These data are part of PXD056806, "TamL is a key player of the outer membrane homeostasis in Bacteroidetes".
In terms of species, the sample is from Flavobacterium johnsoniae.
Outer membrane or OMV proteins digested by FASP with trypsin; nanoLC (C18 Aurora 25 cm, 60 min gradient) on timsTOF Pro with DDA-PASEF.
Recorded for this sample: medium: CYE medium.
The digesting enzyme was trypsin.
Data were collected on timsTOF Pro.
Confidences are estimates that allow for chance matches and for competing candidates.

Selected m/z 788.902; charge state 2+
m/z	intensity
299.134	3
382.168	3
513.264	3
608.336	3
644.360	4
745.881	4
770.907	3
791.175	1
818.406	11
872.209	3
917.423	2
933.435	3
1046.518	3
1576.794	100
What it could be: {"SQTTILDSGDQQKR": "about even"}
Neutral mass: 1575.789 Da
Marked peaks: 1576.794 is p | 818.406 is y7 | 644.360 is b6 | 513.264 is b5-H2O | 1046.518 is y9 | 933.435 is y8 | 299.134 is b3-H2O